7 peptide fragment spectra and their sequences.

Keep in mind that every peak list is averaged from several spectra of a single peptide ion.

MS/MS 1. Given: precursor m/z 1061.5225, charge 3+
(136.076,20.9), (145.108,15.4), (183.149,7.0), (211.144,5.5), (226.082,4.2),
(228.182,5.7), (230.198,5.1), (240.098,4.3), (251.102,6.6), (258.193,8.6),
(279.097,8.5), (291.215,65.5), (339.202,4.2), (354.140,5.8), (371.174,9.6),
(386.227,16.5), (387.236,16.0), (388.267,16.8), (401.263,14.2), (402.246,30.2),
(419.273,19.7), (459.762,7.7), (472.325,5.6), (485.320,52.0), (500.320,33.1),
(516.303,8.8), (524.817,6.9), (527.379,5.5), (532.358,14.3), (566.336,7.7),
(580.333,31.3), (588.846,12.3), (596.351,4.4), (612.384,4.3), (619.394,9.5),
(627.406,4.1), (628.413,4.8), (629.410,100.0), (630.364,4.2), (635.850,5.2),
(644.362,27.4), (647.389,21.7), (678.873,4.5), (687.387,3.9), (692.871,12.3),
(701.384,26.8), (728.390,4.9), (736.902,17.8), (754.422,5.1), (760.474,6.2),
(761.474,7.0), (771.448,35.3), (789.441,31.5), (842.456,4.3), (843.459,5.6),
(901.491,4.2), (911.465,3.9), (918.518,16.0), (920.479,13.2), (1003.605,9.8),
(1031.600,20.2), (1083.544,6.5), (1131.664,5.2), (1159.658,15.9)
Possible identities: {"(itraq4)-IIREDFLQQNAFSDYDYMC(cam)PLQK(itraq4)": "high, 99%"}
Modifications: an iTRAQ 4-plex tag on the N-terminus, carbamidomethylation on C19 and an iTRAQ 4-plex tag on K23 | Molecular formula: C137[13C]6H216N34[15N]2O42S2 | Backbone bonds with an ion: 17 of 22 | From protein: V-type proton ATPase catalytic subunit A (vapA, Q76NM6)
Assignments:
(136.076,20.9) Y immonium, (145.108,15.4) intact tag, (183.149,7.0) internal-PL-28, (211.144,5.5) internal-PL, (226.082,4.2) none,
(228.182,5.7) none, (230.198,5.1) a1, (240.098,4.3) none, (251.102,6.6) internal-DY-28, (258.193,8.6) b1,
(279.097,8.5) internal-DY, (291.215,65.5) y1, (339.202,4.2) internal-PLQ, (354.140,5.8) none, (371.174,9.6) internal-C(cam)PL,
(386.227,16.5) b5^2, (387.236,16.0) none, (388.267,16.8) none, (401.263,14.2) y2-18, (402.246,30.2) y2-17,
(419.273,19.7) y2, (459.762,7.7) b6^2, (472.325,5.6) none, (485.320,52.0) none, (500.320,33.1) none,
(516.303,8.8) b7^2, (524.817,6.9) none, (527.379,5.5) b3, (532.358,14.3) y3, (566.336,7.7) none,
(580.333,31.3) b8^2, (588.846,12.3) none, (596.351,4.4) none, (612.384,4.3) y4-17, (619.394,9.5) none,
(627.406,4.1) none, (628.413,4.8) none, (629.410,100.0) y4, (630.364,4.2) none, (635.850,5.2) b9-17^2,
(644.362,27.4) b9^2, (647.389,21.7) none, (678.873,4.5) none, (687.387,3.9) none, (692.871,12.3) b10-17^2,
(701.384,26.8) b10^2, (728.390,4.9) b11-17^2, (736.902,17.8) b11^2, (754.422,5.1) b5-17, (760.474,6.2) none,
(761.474,7.0) none, (771.448,35.3) b5, (789.441,31.5) y5, (842.456,4.3) none, (843.459,5.6) none,
(901.491,4.2) b6-17, (911.465,3.9) b14^2, (918.518,16.0) b6, (920.479,13.2) y6, (1003.605,9.8) a7,
(1031.600,20.2) b7, (1083.544,6.5) y7, (1131.664,5.2) a8, (1159.658,15.9) b8

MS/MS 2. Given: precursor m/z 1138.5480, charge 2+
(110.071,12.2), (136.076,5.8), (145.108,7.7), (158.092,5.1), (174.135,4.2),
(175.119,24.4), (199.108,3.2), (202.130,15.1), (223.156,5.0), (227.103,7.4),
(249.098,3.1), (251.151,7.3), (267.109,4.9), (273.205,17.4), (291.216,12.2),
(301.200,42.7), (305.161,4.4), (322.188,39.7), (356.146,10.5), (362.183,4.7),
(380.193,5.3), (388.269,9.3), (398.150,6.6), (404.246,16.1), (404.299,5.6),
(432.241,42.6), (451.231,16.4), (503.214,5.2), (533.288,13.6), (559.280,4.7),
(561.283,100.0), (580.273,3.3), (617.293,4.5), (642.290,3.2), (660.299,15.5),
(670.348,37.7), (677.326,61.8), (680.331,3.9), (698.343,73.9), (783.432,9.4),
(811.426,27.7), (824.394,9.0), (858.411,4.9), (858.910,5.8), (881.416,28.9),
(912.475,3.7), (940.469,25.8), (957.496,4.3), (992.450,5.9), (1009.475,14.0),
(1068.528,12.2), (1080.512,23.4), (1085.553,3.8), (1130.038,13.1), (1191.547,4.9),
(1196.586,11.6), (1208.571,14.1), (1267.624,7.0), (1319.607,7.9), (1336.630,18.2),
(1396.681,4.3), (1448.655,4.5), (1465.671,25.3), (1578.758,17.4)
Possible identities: {"(itraq4)-GVMEHLEQQAQGFPEEFR": "high, 99%"}
Modifications: an iTRAQ 4-plex tag on the N-terminus | Molecular formula: C97[13C]3H150N27[15N]O31S | Backbone bonds with an ion: 17 of 17
Assignments:
(110.071,12.2) H immonium, (136.076,5.8) none, (145.108,7.7) intact tag, (158.092,5.1) y1-17, (174.135,4.2) a1,
(175.119,24.4) y1, (199.108,3.2) internal-PE-28, (202.130,15.1) b1, (223.156,5.0) internal-HL-28, (227.103,7.4) internal-PE,
(249.098,3.1) internal-EH-18, (251.151,7.3) internal-HL, (267.109,4.9) internal-EH, (273.205,17.4) a2, (291.216,12.2) none,
(301.200,42.7) b2, (305.161,4.4) y2-17, (322.188,39.7) y2, (356.146,10.5) internal-PEE, (362.183,4.7) internal-EHL-18,
(380.193,5.3) internal-EHL, (388.269,9.3) none, (398.150,6.6) internal-MEH, (404.246,16.1) a3, (404.299,5.6) none,
(432.241,42.6) b3, (451.231,16.4) y3, (503.214,5.2) internal-FPEE, (533.288,13.6) a4, (559.280,4.7) none,
(561.283,100.0) b4, (580.273,3.3) y4, (617.293,4.5) none, (642.290,3.2) none, (660.299,15.5) y5-17,
(670.348,37.7) a5, (677.326,61.8) y5, (680.331,3.9) b5-18, (698.343,73.9) b5, (783.432,9.4) a6,
(811.426,27.7) b6, (824.394,9.0) y6, (858.411,4.9) y14^2, (858.910,5.8) y14^2 13C, (881.416,28.9) y7,
(912.475,3.7) a7, (940.469,25.8) b7, (957.496,4.3) none, (992.450,5.9) y8-17, (1009.475,14.0) y8,
(1068.528,12.2) b8, (1080.512,23.4) y9, (1085.553,3.8) none, (1130.038,13.1) precursor-17^2, (1191.547,4.9) y10-17,
(1196.586,11.6) b9, (1208.571,14.1) y10, (1267.624,7.0) b10, (1319.607,7.9) y11-17, (1336.630,18.2) y11,
(1396.681,4.3) none, (1448.655,4.5) y12-17, (1465.671,25.3) y12, (1578.758,17.4) y13

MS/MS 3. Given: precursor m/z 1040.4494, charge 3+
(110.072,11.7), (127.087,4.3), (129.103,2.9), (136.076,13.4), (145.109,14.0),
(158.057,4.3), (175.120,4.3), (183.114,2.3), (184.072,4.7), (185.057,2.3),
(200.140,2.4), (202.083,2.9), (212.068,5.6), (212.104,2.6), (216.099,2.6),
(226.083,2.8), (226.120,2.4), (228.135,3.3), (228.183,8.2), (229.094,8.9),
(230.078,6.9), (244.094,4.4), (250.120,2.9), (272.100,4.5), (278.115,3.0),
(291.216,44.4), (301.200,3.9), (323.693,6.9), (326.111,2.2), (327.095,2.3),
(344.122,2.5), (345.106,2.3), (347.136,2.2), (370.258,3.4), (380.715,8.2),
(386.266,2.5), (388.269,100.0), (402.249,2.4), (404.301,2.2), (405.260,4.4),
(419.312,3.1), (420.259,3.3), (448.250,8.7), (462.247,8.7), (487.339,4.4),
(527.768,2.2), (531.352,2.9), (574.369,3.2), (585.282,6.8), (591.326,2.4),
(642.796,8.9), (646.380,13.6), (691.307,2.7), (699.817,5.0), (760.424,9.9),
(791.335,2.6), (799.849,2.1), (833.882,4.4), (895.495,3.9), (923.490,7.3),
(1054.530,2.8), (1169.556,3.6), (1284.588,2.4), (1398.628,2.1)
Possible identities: {"(itraq4)-K(itraq4)NDNYMDDNMS(ph)IDDNDNYSVPK(itraq4)": "fairly high, 90%", "(itraq4)-K(itraq4)NDNYMDDNMSIDDNDNY(ph)SVPK(itraq4)": "very low, 5%"}
Localization is not certain.
Modifications: an iTRAQ 4-plex tag on the N-terminus, an iTRAQ 4-plex tag on K1, phosphorylation on S11 and an iTRAQ 4-plex tag on K22 | Molecular formula: C118[13C]9H196N32[15N]3O50PS2 | Backbone bonds with an ion: 12 of 21
Assignments (top candidate):
(110.072,11.7) none, (127.087,4.3) none, (129.103,2.9) none, (136.076,13.4) Y immonium, (145.109,14.0) intact tag,
(158.057,4.3) none, (175.120,4.3) none, (183.114,2.3) none, (184.072,4.7) none, (185.057,2.3) none,
(200.140,2.4) none, (202.083,2.9) internal-ND-28, (212.068,5.6) none, (212.104,2.6) none, (216.099,2.6) none,
(226.083,2.8) none, (226.120,2.4) none, (228.135,3.3) none, (228.183,8.2) none, (229.094,8.9) none,
(230.078,6.9) internal-ND, (244.094,4.4) none, (250.120,2.9) internal-NY-28, (272.100,4.5) none, (278.115,3.0) internal-NY,
(291.216,44.4) y1, (301.200,3.9) none, (323.693,6.9) b3^2, (326.111,2.2) none, (327.095,2.3) none,
(344.122,2.5) internal-NDN, (345.106,2.3) internal-DDN, (347.136,2.2) none, (370.258,3.4) y2-18, (380.715,8.2) b4^2,
(386.266,2.5) none, (388.269,100.0) y2, (402.249,2.4) none, (404.301,2.2) none, (405.260,4.4) none,
(419.312,3.1) none, (420.259,3.3) none, (448.250,8.7) none, (462.247,8.7) b5^2, (487.339,4.4) y3,
(527.768,2.2) b6^2, (531.352,2.9) b2, (574.369,3.2) y4, (585.282,6.8) b7^2, (591.326,2.4) none,
(642.796,8.9) b8^2, (646.380,13.6) b3, (691.307,2.7) b9-17^2, (699.817,5.0) b9^2, (760.424,9.9) b4,
(791.335,2.6) none, (799.849,2.1) b11-98^2, (833.882,4.4) none, (895.495,3.9) a5, (923.490,7.3) b5,
(1054.530,2.8) b6, (1169.556,3.6) b7, (1284.588,2.4) b8, (1398.628,2.1) b9

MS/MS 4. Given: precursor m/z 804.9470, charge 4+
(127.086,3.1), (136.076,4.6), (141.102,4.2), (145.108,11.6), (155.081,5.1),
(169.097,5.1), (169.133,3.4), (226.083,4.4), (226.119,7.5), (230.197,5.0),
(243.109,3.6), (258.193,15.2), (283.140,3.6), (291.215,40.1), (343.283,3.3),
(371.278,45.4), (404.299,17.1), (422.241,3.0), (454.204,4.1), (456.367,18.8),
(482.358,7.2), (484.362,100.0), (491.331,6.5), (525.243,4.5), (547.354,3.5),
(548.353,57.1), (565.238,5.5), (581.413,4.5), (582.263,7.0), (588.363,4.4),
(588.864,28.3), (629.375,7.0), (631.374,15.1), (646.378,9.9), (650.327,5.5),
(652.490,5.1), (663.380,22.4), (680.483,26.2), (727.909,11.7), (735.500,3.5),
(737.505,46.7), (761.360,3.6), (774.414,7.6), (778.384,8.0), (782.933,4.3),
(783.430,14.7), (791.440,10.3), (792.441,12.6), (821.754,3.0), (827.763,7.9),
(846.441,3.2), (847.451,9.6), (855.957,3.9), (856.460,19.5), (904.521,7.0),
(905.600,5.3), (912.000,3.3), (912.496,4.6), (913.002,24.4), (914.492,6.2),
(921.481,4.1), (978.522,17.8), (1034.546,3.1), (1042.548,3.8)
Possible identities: {"(itraq4)-LILPVGPAGGNQMLEQYDK(itraq4)LQDGSIK(itraq4)": "high, 99%"}
Modifications: an iTRAQ 4-plex tag on the N-terminus, an iTRAQ 4-plex tag on K19 and an iTRAQ 4-plex tag on K26 | Molecular formula: C135[13C]9H238N35[15N]3O42S | Backbone bonds with an ion: 21 of 25
Assignments:
(127.086,3.1) internal-GP-28, (136.076,4.6) Y immonium, (141.102,4.2) internal-PA-28, (145.108,11.6) intact tag, (155.081,5.1) internal-GP,
(169.097,5.1) internal-PA, (169.133,3.4) none, (226.083,4.4) none, (226.119,7.5) internal-GPA, (230.197,5.0) a1,
(243.109,3.6) internal-NQ, (258.193,15.2) b1, (283.140,3.6) internal-GPAG, (291.215,40.1) y1, (343.283,3.3) a2,
(371.278,45.4) b2, (404.299,17.1) y2, (422.241,3.0) internal-PVGPA, (454.204,4.1) none, (456.367,18.8) a3,
(482.358,7.2) none, (484.362,100.0) b3, (491.331,6.5) y3, (525.243,4.5) internal-PAGGNQ, (547.354,3.5) none,
(548.353,57.1) y4, (565.238,5.5) none, (581.413,4.5) b4, (582.263,7.0) none, (588.363,4.4) none,
(588.864,28.3) y8^2, (629.375,7.0) internal-DK(itraq4)LQ, (631.374,15.1) none, (646.378,9.9) y9^2, (650.327,5.5) none,
(652.490,5.1) a5, (663.380,22.4) y5, (680.483,26.2) b5, (727.909,11.7) y10^2, (735.500,3.5) none,
(737.505,46.7) b6, (761.360,3.6) none, (774.414,7.6) y6-17, (778.384,8.0) none, (782.933,4.3) y11-18^2,
(783.430,14.7) y11-17^2, (791.440,10.3) y6, (792.441,12.6) none, (821.754,3.0) none, (827.763,7.9) none,
(846.441,3.2) y21^3, (847.451,9.6) y12-18^2, (855.957,3.9) none, (856.460,19.5) y12^2, (904.521,7.0) y7,
(905.600,5.3) b8, (912.000,3.3) none, (912.496,4.6) none, (913.002,24.4) y13^2, (914.492,6.2) none,
(921.481,4.1) none, (978.522,17.8) y14^2, (1034.546,3.1) none, (1042.548,3.8) y15^2

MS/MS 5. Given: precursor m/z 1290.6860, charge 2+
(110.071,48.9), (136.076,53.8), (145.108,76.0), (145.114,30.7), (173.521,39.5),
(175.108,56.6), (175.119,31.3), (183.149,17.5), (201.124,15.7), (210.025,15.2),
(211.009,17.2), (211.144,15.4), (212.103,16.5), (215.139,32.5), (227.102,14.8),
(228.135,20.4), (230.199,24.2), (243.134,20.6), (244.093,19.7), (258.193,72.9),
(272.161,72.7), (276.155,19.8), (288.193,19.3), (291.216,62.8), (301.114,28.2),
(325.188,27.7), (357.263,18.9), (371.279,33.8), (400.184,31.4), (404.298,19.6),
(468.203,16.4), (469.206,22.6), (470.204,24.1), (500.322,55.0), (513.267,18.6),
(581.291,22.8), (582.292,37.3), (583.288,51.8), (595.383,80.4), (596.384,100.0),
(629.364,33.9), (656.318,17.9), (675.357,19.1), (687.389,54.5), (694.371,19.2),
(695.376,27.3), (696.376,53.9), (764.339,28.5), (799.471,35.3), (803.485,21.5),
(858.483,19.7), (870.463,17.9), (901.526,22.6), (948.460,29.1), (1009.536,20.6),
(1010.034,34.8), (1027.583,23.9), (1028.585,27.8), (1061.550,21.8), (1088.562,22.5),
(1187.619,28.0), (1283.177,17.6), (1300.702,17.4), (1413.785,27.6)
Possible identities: {"(itraq4)-LIEEGILDYEDLTENELRK(itraq4)": "fairly high, 90%"}
Modifications: an iTRAQ 4-plex tag on the N-terminus and an iTRAQ 4-plex tag on K19 | Molecular formula: C108[13C]6H186N26[15N]2O39 | Backbone bonds with an ion: 8 of 18
Assignments:
(110.071,48.9) none, (136.076,53.8) Y immonium, (145.108,76.0) intact tag, (145.114,30.7) none, (173.521,39.5) none,
(175.108,56.6) none, (175.119,31.3) none, (183.149,17.5) none, (201.124,15.7) none, (210.025,15.2) none,
(211.009,17.2) none, (211.144,15.4) none, (212.103,16.5) none, (215.139,32.5) none, (227.102,14.8) none,
(228.135,20.4) none, (230.199,24.2) a1, (243.134,20.6) none, (244.093,19.7) none, (258.193,72.9) b1,
(272.161,72.7) none, (276.155,19.8) none, (288.193,19.3) none, (291.216,62.8) y1, (301.114,28.2) none,
(325.188,27.7) none, (357.263,18.9) none, (371.279,33.8) b2, (400.184,31.4) none, (404.298,19.6) none,
(468.203,16.4) none, (469.206,22.6) none, (470.204,24.1) none, (500.322,55.0) b3, (513.267,18.6) none,
(581.291,22.8) none, (582.292,37.3) none, (583.288,51.8) none, (595.383,80.4) none, (596.384,100.0) none,
(629.364,33.9) b4, (656.318,17.9) none, (675.357,19.1) none, (687.389,54.5) none, (694.371,19.2) none,
(695.376,27.3) none, (696.376,53.9) none, (764.339,28.5) none, (799.471,35.3) b6, (803.485,21.5) y5,
(858.483,19.7) none, (870.463,17.9) none, (901.526,22.6) none, (948.460,29.1) none, (1009.536,20.6) none,
(1010.034,34.8) none, (1027.583,23.9) b8, (1028.585,27.8) b8 13C, (1061.550,21.8) none, (1088.562,22.5) none,
(1187.619,28.0) none, (1283.177,17.6) none, (1300.702,17.4) none, (1413.785,27.6) none

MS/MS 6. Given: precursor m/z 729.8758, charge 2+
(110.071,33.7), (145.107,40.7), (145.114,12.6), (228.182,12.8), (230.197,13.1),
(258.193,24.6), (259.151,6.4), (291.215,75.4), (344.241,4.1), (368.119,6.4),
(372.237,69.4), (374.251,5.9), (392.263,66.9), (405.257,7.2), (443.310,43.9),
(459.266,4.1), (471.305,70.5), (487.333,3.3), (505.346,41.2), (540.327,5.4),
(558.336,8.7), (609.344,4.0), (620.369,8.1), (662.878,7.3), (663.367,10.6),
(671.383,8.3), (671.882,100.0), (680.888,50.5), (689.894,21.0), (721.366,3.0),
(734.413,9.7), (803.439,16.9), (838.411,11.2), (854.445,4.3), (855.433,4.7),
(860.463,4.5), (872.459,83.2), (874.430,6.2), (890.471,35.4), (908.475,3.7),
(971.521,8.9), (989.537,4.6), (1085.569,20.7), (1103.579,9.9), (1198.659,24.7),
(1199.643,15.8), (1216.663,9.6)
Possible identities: {"(itraq4)-LNVSS(ph)NDITK(itraq4)": "high, 98%"}
Modifications: an iTRAQ 4-plex tag on the N-terminus, phosphorylation on S5 and an iTRAQ 4-plex tag on K10 | Molecular formula: C53[13C]6H104N15[15N]2O23P | Backbone bonds with an ion: 9 of 9
Assignments:
(110.071,33.7) none, (145.107,40.7) intact tag, (145.114,12.6) none, (228.182,12.8) none, (230.197,13.1) a1,
(258.193,24.6) b1, (259.151,6.4) none, (291.215,75.4) y1, (344.241,4.1) a2, (368.119,6.4) none,
(372.237,69.4) b2, (374.251,5.9) y2-18, (392.263,66.9) y2, (405.257,7.2) none, (443.310,43.9) a3,
(459.266,4.1) none, (471.305,70.5) b3, (487.333,3.3) y3-18, (505.346,41.2) y3, (540.327,5.4) b4-18,
(558.336,8.7) b4, (609.344,4.0) none, (620.369,8.1) y4, (662.878,7.3) none, (663.367,10.6) none,
(671.383,8.3) none, (671.882,100.0) none, (680.888,50.5) precursor-98^2, (689.894,21.0) none, (721.366,3.0) precursor-17^2,
(734.413,9.7) y5, (803.439,16.9) y6-98, (838.411,11.2) none, (854.445,4.3) none, (855.433,4.7) none,
(860.463,4.5) none, (872.459,83.2) none, (874.430,6.2) none, (890.471,35.4) y7-98, (908.475,3.7) none,
(971.521,8.9) none, (989.537,4.6) y8-98, (1085.569,20.7) none, (1103.579,9.9) y9-98, (1198.659,24.7) none,
(1199.643,15.8) none, (1216.663,9.6) none

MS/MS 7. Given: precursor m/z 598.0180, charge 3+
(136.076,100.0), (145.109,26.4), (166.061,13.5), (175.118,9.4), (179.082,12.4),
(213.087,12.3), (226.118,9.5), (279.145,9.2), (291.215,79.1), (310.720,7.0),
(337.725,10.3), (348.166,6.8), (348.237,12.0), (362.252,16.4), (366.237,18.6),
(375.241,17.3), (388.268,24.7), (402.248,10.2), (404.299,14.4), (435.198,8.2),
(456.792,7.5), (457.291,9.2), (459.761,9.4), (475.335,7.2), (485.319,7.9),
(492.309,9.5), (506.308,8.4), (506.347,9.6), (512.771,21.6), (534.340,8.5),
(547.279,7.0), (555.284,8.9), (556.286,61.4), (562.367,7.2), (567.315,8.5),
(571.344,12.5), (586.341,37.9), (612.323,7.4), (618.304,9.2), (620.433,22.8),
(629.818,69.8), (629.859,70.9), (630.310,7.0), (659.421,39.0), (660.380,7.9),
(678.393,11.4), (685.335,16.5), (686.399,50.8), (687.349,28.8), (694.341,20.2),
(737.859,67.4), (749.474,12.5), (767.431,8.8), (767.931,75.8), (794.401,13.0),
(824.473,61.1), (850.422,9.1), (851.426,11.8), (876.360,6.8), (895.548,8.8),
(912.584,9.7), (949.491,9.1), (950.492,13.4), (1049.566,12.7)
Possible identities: {"(itraq4)-IYISGMAPRPSLAK(itraq4)": "high, 99%"}
Modifications: an iTRAQ 4-plex tag on the N-terminus and an iTRAQ 4-plex tag on K14 | Molecular formula: C76[13C]6H138N20[15N]2O20S | Backbone bonds with an ion: 12 of 13
Assignments:
(136.076,100.0) Y immonium, (145.109,26.4) intact tag, (166.061,13.5) none, (175.118,9.4) none, (179.082,12.4) none,
(213.087,12.3) none, (226.118,9.5) none, (279.145,9.2) none, (291.215,79.1) y1, (310.720,7.0) none,
(337.725,10.3) none, (348.166,6.8) none, (348.237,12.0) none, (362.252,16.4) y2, (366.237,18.6) none,
(375.241,17.3) none, (388.268,24.7) none, (402.248,10.2) none, (404.299,14.4) none, (435.198,8.2) none,
(456.792,7.5) y7^2, (457.291,9.2) none, (459.761,9.4) none, (475.335,7.2) y3, (485.319,7.9) none,
(492.309,9.5) y8^2, (506.308,8.4) none, (506.347,9.6) a3, (512.771,21.6) none, (534.340,8.5) b3,
(547.279,7.0) none, (555.284,8.9) none, (556.286,61.4) none, (562.367,7.2) y4, (567.315,8.5) b9^2,
(571.344,12.5) none, (586.341,37.9) y10^2, (612.323,7.4) none, (618.304,9.2) none, (620.433,22.8) none,
(629.818,69.8) none, (629.859,70.9) y11^2, (630.310,7.0) none, (659.421,39.0) y5, (660.380,7.9) b5-18,
(678.393,11.4) b5, (685.335,16.5) none, (686.399,50.8) y12^2, (687.349,28.8) none, (694.341,20.2) none,
(737.859,67.4) none, (749.474,12.5) none, (767.431,8.8) none, (767.931,75.8) y13^2, (794.401,13.0) none,
(824.473,61.1) none, (850.422,9.1) none, (851.426,11.8) none, (876.360,6.8) none, (895.548,8.8) y7-17,
(912.584,9.7) y7, (949.491,9.1) none, (950.492,13.4) none, (1049.566,12.7) none

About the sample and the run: Source organism: Plasmodium falciparum. Acquired with HCD fragmentation.